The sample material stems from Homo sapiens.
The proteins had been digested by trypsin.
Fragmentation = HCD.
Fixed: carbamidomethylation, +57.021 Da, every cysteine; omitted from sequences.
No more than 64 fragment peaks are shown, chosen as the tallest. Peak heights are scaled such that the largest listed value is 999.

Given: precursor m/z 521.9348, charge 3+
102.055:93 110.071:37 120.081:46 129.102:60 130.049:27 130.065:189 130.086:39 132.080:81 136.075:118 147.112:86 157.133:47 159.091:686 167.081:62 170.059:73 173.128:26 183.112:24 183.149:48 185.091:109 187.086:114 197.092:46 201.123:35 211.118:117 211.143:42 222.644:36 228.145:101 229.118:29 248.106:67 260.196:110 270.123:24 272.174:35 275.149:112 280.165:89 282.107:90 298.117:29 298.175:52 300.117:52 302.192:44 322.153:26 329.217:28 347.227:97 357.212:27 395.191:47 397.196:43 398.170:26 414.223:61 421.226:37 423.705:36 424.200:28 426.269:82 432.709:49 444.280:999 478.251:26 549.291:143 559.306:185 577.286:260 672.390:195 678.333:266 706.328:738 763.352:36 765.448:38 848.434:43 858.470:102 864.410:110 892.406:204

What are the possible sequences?
ARWYEWLDPSIK
Match probability: 99%

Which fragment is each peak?
y1 +K 147.112 | y2 +I 260.196 | y3 +S 347.227 | y4 +P 444.280 | y4²⁺ 222.644 | y5 +D 559.306 | y6 +L 672.390 | y7 +W 858.470 | b2 +AR 228.145 | b3 +W 414.223 | b4 +Y 577.286 | b5 +E 706.328 | b6 +W 892.406 | y1-H2O 129.102 | y1-NH3 130.086 | y3-H2O 329.217 | y4-H2O 426.269 | y7-NH3²⁺ 421.226 | b2-NH3 211.118 | b3-NH3 397.196 | a4 549.291 | a5 678.333 | a6 864.410 | internal PS-H2O 167.081 | internal SI-CO 173.128 | internal SI-H2O 183.112 | internal PS 185.091 | internal SI 201.123 | internal LD 229.118 | internal PSI-H2O 280.165 | internal DPS-H2O 282.107 | internal PSI 298.175 | internal DPS 300.117 | imm E 102.055 | imm Y 136.075 | imm W 159.091